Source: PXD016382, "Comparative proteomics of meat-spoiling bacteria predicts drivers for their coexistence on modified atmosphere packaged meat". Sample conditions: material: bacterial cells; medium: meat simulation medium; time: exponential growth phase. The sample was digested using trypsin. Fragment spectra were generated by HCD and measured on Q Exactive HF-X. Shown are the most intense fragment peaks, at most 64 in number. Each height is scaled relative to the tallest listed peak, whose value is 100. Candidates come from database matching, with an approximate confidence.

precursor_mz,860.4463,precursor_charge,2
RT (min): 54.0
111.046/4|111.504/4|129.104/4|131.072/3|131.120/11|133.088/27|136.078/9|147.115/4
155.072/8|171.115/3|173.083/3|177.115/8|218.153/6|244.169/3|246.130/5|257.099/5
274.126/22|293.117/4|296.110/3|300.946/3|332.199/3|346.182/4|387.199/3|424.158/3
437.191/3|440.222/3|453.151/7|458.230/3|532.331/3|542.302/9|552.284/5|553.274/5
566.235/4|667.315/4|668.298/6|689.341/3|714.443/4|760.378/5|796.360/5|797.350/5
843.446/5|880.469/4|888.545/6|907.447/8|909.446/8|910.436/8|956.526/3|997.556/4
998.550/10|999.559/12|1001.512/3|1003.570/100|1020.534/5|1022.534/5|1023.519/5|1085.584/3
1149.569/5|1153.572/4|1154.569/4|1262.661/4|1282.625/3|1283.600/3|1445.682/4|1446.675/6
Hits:
1) LGASELEIFAM[Oxidation]PNSPK (strong, 90%)
Mods: oxidation on M11
Chemical formula: C76H122N18O25S
Explained intensity: 15%
Cleavages seen: 10 of 15
Protein: VOC family protein (CKN69_05610, A0A2R8A2C2)
Location: 49-64
Neutral mass: 1718.878 Da
Order not fixed by the main ion series: L1-G2, A3-E5, P12-S14
Peak labels:
- y1-H2O, 129.104
- y1, 147.115
- b2, 171.115
- y2, 244.169
- b5-H2O, 440.222
- b5, 458.230
- y5, 542.302
- y6, 689.341
- y7, 760.378
- y8-CH4SO, 843.446
- y8, 907.447
- y9, 1020.534
- y10-CH4SO, 1085.584
- y10, 1149.569
- y11, 1262.661